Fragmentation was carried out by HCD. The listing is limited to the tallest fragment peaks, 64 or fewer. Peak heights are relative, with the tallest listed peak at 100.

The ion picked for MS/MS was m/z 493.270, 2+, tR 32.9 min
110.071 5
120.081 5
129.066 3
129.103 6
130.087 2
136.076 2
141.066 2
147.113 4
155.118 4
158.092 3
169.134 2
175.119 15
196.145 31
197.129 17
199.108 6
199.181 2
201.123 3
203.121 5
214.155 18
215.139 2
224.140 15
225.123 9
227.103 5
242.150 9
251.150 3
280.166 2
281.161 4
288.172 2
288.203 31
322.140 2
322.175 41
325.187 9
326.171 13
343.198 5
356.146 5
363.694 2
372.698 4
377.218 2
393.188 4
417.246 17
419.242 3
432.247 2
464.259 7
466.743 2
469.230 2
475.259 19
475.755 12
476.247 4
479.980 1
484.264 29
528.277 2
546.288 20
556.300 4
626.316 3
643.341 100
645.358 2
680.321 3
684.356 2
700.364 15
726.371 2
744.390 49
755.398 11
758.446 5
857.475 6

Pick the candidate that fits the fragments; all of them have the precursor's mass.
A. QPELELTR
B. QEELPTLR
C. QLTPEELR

C, that is, QLTPEELR.

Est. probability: 0.99
Ion assignments: y1-NH3 (158.092); y1 (175.119); int(LT-H2O) (197.129); int(TP) (199.108); a2 (214.155); int(LT) (215.139); b2-H2O (224.140); b2-NH3 (225.123); int(PE) (227.103); b2 (242.150); y2 (288.203); y5 2+ (322.175); b3-H2O (325.187); b3-NH3 (326.171); b3 (343.198); int(PEE) (356.146); y6-H2O 2+ (363.694); y6 2+ (372.698); y3 (417.246); int(PEEL) (469.230); prec-H2O 2+ (484.264); y4-H2O (528.277); y4 (546.288); y5-NH3 (626.316); y5 (643.341); b6-H2O (680.321); y6 (744.390); y7 (857.475)